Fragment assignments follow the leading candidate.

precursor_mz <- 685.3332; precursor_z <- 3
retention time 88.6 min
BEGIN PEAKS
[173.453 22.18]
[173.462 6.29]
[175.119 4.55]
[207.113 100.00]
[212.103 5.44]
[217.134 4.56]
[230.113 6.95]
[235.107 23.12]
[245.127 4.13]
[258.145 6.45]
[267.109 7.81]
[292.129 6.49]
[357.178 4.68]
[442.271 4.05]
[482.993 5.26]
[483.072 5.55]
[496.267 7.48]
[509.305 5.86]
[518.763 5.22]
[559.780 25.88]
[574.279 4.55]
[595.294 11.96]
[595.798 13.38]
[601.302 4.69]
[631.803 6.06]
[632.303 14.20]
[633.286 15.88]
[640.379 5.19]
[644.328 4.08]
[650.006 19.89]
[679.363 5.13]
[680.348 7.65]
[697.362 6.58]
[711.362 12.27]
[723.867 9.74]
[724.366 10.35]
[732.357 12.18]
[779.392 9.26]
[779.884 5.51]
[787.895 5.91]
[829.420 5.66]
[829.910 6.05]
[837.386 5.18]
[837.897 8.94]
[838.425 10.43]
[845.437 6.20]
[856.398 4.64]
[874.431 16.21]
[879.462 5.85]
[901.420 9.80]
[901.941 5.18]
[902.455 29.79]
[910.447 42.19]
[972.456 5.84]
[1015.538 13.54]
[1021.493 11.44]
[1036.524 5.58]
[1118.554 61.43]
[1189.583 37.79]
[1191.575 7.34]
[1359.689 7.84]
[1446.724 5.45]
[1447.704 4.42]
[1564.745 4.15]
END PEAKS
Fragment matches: 509.305 -> y4, 711.362 -> y6 +SD, 874.431 -> y7 +Y, 1021.493 -> y8 +F, 1118.554 -> y9 +P, 559.780 -> y9^2+, 1189.583 -> y10 +A, 595.294 -> y10^2+, 1359.689 -> y12 +GI, 680.348 -> y12^2+, 1446.724 -> y13 +S, 723.867 -> y13^2+, 787.895 -> y14^2+ +Q, 838.425 -> y15^2+ +T, 910.447 -> y17^2+ +GS, 235.107 -> b2 +SF, 292.129 -> b3 +G, 837.386 -> b16^2+, 779.392 -> y14-17^2+, 829.420 -> y15-18^2+, 829.910 -> y15-17^2+, 901.941 -> y17-17^2+, 207.113 -> a2, 212.103 -> internal TQ-18, 217.134 -> internal PF-28, 230.113 -> internal TQ, 245.127 -> internal PF, 258.145 -> internal SGI, 595.798 -> y10^2+ isotope, 724.366 -> y13^2+ isotope
Suggested sequence: SFGSTQSGIAPFYSDKYAK - very high, 99%
Modifications: none
Calculated mass: 2052.9793 Da
Precursor mass error: -0.7 ppm
Share of listed intensity explained: 63%
Bonds covered: 13 of 18
Protein's organism: [Clostridium] asparagiforme

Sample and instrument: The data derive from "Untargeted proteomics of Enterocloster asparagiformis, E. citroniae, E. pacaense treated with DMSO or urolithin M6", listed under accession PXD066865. Sample details: material: cell lysate; treatment: vehicle (DMSO); time: 4 h. Enzyme used for proteolysis: trypsin. Spectrometer: Orbitrap Fusion.